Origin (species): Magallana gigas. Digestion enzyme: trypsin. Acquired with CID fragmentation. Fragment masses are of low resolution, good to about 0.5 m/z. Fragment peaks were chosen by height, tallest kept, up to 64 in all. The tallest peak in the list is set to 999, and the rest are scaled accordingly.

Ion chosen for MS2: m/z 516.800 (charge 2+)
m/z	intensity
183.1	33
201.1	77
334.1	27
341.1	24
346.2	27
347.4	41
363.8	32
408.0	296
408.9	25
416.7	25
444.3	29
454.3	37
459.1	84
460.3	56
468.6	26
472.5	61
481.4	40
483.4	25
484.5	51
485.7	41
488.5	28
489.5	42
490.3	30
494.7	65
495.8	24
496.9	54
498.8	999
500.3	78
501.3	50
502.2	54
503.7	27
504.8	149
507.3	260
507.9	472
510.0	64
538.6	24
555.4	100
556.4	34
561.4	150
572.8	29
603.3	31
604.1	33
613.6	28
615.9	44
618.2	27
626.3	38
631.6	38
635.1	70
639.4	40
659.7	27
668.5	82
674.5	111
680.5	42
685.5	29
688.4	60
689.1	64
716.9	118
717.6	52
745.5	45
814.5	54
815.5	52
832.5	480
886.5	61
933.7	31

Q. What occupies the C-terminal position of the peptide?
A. K, lysine.

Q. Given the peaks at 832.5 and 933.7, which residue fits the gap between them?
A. The two peaks differ by 101.2; this matches threonine (T), residue mass 101.0.

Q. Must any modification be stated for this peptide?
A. No reportable modification.

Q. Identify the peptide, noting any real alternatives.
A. VTSALTEALK, almost certain

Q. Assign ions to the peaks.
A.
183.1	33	b2-H2O
201.1	77	b2
334.1	27	?
341.1	24	b4-H2O
346.2	27	?
347.4	41	?
363.8	32	?
408.0	296	y8-H2O 2+
408.9	25	?
416.7	25	?
444.3	29	?
454.3	37	b5-H2O
459.1	84	?
460.3	56	?
468.6	26	?
472.5	61	?
481.4	40	?
483.4	25	?
484.5	51	?
485.7	41	?
488.5	28	?
489.5	42	?
490.3	30	?
494.7	65	?
495.8	24	?
496.9	54	?
498.8	999	?
500.3	78	?
501.3	50	?
502.2	54	?
503.7	27	?
504.8	149	?
507.3	260	?
507.9	472	p-H2O 2+
510.0	64	?
538.6	24	?
555.4	100	b6-H2O
556.4	34	b6-H2O isotope
561.4	150	y5
572.8	29	?
603.3	31	?
604.1	33	?
613.6	28	?
615.9	44	?
618.2	27	?
626.3	38	?
631.6	38	?
635.1	70	?
639.4	40	?
659.7	27	?
668.5	82	?
674.5	111	y6
680.5	42	?
685.5	29	?
688.4	60	?
689.1	64	?
716.9	118	?
717.6	52	?
745.5	45	?
814.5	54	y8-H2O
815.5	52	?
832.5	480	y8
886.5	61	b9
933.7	31	y9

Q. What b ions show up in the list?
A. b2 and b9.

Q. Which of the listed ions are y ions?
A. y5, y6, y8 and y9.